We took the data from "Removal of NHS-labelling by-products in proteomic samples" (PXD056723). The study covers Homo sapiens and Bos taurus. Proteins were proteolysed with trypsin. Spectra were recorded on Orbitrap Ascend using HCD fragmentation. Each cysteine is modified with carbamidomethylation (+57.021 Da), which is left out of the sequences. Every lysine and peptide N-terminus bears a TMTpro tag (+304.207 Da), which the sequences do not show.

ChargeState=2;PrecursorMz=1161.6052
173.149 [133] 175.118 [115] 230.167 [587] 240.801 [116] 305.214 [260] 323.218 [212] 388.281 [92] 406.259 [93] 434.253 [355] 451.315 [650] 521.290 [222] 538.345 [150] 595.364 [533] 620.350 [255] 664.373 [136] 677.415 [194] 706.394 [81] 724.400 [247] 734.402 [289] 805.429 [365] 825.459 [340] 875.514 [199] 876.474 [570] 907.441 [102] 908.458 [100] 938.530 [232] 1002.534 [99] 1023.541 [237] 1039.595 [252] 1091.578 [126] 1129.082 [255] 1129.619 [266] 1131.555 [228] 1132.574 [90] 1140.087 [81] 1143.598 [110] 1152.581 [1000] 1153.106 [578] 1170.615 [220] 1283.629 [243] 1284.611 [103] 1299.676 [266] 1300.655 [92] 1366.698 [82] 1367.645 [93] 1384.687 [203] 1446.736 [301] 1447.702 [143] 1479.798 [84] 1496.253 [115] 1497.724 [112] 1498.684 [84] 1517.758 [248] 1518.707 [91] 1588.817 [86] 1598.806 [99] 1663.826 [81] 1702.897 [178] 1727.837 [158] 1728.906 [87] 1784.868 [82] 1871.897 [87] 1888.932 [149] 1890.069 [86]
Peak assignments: {"305.214": "tag ion", "406.259": "a1", "434.253": "b1", "451.315": "y1", "521.290": "b2", "538.345": "y2", "595.364": "y3", "620.350": "b3", "706.394": "y4-H2O", "734.402": "b4", "805.429": "b5", "825.459": "y5", "876.474": "b6", "938.530": "y6", "1023.541": "b7", "1039.595": "y7", "1152.581": "b8", "1153.106": "precursor-NH3++", "1170.615": "y8", "1283.629": "b9", "1299.676": "y9", "1367.645": "b10-NH3", "1384.687": "b10", "1446.736": "y10", "1517.758": "y11", "1588.817": "y12", "1598.806": "b12", "1702.897": "y13", "1727.837": "b13", "1784.868": "b14", "1871.897": "b15", "1888.932": "y15"}
Call: ESVNAAFEMTLTEGSK [secure, 99%]
Molecular formula: C88[13C]14H166N20[15N]4O34S
Calculated mass: 2321.2070 Da
Precursor error: -4.8 ppm
From protein: Enoyl-CoA hydratase, mitochondrial (ECHS1, P30084)
Taxon: Homo sapiens
Observed mass: 2321.196 Da